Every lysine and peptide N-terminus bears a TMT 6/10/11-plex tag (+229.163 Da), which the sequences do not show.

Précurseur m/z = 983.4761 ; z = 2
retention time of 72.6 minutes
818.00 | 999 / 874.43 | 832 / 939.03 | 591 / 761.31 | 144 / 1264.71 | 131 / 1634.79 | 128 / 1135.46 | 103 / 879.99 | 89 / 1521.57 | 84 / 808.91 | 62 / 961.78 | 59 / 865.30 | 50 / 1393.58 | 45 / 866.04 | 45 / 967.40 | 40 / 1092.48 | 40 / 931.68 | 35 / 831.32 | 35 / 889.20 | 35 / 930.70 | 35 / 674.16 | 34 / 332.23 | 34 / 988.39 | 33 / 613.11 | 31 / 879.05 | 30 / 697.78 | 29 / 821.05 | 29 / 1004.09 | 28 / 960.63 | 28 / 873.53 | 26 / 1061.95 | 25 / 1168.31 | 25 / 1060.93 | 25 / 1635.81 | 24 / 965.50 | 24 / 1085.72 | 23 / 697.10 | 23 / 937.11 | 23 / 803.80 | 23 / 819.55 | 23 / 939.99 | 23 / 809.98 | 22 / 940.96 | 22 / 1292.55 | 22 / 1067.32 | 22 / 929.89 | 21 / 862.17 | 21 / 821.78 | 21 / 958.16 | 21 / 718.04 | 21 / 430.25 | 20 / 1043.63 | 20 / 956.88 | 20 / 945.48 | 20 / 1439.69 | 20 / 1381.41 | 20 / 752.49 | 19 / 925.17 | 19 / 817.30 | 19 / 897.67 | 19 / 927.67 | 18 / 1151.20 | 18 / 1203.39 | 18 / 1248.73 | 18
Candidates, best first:
1. EADESLNFEEQILEA | 0.99
Molecular formula: C82[13C]4H133N18[15N]O33
Calculated monoisotopic mass: 1964.9418 Da
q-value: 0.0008
Source protein: Talin-1 (TLN1, Q9Y490)
Species: Homo sapiens
Precursor neutral mass: 1964.938 Da
Termini: one end was not made by the enzyme
Residues the ladder does not order: E1-A2, D3-E4, L13-A15
Fragment matches: [(332.23, "y3"), (430.25, "b2"), (674.16, "b4"), (761.31, "b5"), (831.32, "y7"), (874.43, "b6"), (988.39, "b7"), (1092.48, "y9"), (1135.46, "b8"), (1264.71, "b9"), (1292.55, "y11"), (1393.58, "b10"), (1521.57, "b11"), (1634.79, "b12"), (1635.81, "b12 isotope")]

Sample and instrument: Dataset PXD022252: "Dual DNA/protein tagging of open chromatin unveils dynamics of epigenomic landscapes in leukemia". The origin of the sample is Homo sapiens. Recorded for this sample: material: nuclear lysate; extract: streptavidin enrichment of biotin-tagged chromatin proteins. Cleaved with trypsin. Note that the data were acquired on LTQ Orbitrap with CID fragmentation. Low-resolution MS/MS; allow 0.5 m/z on fragment masses.